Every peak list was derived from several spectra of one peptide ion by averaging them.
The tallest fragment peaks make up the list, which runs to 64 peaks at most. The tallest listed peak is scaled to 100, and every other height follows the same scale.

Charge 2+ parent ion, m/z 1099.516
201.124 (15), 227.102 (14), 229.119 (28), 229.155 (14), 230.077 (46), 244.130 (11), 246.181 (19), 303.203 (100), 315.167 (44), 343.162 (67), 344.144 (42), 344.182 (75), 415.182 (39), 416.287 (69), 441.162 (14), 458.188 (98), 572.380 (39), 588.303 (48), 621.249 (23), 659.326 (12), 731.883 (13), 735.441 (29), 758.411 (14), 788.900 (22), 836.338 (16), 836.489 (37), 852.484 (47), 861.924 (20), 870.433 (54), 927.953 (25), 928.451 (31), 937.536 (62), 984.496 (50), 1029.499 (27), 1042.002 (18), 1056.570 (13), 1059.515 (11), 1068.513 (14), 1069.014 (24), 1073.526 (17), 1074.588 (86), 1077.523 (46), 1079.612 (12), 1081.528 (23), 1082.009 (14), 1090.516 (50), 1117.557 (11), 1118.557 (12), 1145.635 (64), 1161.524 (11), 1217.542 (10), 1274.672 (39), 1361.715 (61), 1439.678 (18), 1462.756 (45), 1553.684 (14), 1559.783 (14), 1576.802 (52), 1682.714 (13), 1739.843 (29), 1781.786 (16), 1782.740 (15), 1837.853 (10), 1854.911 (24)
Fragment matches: 201.124 int. DI-CO | 229.119 int. DI | 229.155 y2-NH3+ | 246.181 y2+ | 303.203 y3+ | 416.287 y4+ | 441.162 b4-H2O+ | 572.380 y6+ | 731.883 y14++ | 735.441 y7+ | 788.900 y15++ | 836.489 y8+ | 861.924 y16-NH3++ | 870.433 y16++ | 937.536 y9+ | 1056.570 y10-H2O+ | 1074.588 y10+ | 1090.516 precursor-H2O++ | 1145.635 y11+ | 1274.672 y12+ | 1361.715 y13+ | 1462.756 y14+ | 1559.783 y15-NH3+ | 1576.802 y15+ | 1739.843 y16+ | 1782.740 b16+
Best hit: ADID[Carboxy]YNTSEAHTTYGVIGVK
P(correct): 0.99
Modifications: carboxylation on D4
Calculated monoisotopic mass: 2197.0175 Da
Intensity explained: 49%
Cleavages seen: 14 of 19
Species: Escherichia coli

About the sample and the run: Taxonomy: Escherichia coli. MS2 fragmentation method: HCD.